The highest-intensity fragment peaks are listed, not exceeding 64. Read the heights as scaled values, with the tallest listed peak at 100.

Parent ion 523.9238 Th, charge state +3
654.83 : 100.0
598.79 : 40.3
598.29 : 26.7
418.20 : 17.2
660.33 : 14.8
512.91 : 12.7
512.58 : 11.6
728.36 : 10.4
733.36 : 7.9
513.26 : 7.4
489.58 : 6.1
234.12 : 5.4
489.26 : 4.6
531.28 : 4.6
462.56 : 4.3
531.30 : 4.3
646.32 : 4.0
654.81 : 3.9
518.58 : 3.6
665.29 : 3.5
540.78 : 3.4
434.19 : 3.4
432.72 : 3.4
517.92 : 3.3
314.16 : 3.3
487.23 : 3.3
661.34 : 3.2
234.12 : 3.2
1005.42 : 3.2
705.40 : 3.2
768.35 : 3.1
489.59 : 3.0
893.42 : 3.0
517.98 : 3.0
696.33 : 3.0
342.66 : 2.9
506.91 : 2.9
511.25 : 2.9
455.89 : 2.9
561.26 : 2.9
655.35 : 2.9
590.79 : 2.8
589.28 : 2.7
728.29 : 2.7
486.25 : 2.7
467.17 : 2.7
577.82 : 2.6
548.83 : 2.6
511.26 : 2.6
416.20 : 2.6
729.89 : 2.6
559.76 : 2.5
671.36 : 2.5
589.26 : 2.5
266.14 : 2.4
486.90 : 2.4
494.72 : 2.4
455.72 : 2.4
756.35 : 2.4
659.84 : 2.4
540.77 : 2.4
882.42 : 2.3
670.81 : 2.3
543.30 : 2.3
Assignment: NFLDRYTEIQDR
Posterior probability: 99%
PTMs: none; Theoretical neutral mass: 1568.7583 Da; Mass error: -5.6 ppm; Share of listed intensity explained: 48%; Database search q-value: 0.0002; Source protein: Transcription regulator TrmB N-terminal domain-containing protein (NEF87_001274, A0ABY6HQY6); Residues: 498-509; Protein's organism: Candidatus Lokiarchaeum; Measured neutral mass: 1568.750 Da
Interpreted peaks:
234.12: a2
418.20: y3
455.72: b7++
511.25: b8-H2O++
517.92: prec-H2O+++
531.28: y4
540.77: y8++
589.28: y9-H2O++
598.29: y9++
646.32: b5
654.83: y10++
660.33: y5
728.36: y11++
893.42: b7-NH3

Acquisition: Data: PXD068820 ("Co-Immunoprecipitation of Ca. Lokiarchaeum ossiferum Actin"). Sample: Candidatus Lokiarchaeum ossiferum. Sample conditions: material: formaldehyde-crosslinked cell lysate; treatment: anti-Lokiactin antibody pull-down; extract: immunoprecipitation, on-bead digest. The digestion used trypsin. MS used: timsTOF HT.